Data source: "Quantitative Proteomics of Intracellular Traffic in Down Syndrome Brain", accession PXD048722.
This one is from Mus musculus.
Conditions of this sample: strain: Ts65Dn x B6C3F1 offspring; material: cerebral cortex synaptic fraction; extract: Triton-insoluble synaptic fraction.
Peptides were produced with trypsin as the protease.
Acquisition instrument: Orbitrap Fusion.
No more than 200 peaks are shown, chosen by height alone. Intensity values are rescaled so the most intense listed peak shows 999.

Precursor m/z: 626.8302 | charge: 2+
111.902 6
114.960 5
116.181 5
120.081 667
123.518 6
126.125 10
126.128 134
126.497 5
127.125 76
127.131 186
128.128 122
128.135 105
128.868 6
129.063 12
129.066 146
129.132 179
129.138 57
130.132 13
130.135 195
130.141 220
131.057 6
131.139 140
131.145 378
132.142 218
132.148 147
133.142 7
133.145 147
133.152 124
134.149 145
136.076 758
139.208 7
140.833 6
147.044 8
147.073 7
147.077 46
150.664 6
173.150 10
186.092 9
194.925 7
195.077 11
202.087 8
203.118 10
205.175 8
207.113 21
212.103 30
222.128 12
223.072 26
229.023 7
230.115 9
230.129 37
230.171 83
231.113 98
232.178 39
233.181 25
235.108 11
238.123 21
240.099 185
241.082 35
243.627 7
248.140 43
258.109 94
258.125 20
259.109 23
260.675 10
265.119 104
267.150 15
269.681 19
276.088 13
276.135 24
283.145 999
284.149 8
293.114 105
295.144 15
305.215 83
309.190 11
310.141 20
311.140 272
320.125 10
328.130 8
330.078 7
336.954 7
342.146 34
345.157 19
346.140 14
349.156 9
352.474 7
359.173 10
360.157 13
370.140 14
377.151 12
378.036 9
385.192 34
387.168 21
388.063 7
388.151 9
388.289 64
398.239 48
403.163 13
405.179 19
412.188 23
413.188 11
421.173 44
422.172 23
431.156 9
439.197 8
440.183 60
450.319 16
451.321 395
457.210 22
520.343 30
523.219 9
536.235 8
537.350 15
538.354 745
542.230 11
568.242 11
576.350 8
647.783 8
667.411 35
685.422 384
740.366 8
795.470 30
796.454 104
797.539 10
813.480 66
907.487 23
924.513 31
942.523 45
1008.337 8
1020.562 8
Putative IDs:
1. FYEQFSK[TMTpro] (very strong)
Modified residues: a TMTpro tag on K7 | Elemental formula: C54[13C]7H86N10[15N]2O16 | Precursor error: -0.1 ppm | Protein match: Heat shock protein HSP 90-alpha (Hsp90aa1, P07901) | Residues: 438-444
Peaks accounted for:
- 120.081: imm(F)
- 126.125: reporter
- 126.128: reporter
- 127.125: reporter
- 127.131: reporter
- 128.128: reporter
- 128.135: reporter
- 129.132: reporter
- 129.138: reporter
- 130.132: reporter
- 130.135: reporter
- 130.141: reporter
- 131.139: reporter
- 131.145: reporter
- 132.142: reporter
- 132.148: reporter
- 133.142: reporter
- 133.145: reporter
- 133.152: reporter
- 134.149: reporter
- 136.076: imm(Y)
- 207.113: int(FS-CO)
- 230.115: int(EQ-CO)
- 235.108: int(FS)
- 240.099: int(EQ-H2O)
- 248.140: int(QF-CO)
- 258.109: int(EQ)
- 265.119: int(YE-CO)
- 276.135: int(QF)
- 283.145: a2
- 284.149: a2 13C
- 293.114: int(YE)
- 305.215: cleaved tag
- 311.140: b2
- 387.168: int(EQF-H2O)
- 398.239: y4-H2O^2
- 403.163: int(YEQ-H2O)
- 405.179: int(EQF)
- 412.188: a3
- 413.188: a3 13C
- 421.173: int(YEQ)
- 422.172: int(YEQ) 13C
- 440.183: b3
- 451.321: y1
- 520.343: y2-H2O
- 538.354: y2
- 568.242: b4
- 667.411: y3-H2O
- 685.422: y3
- 795.470: y4-H2O
- 796.454: y4-NH3
- 813.480: y4
- 924.513: y5-H2O
- 942.523: y5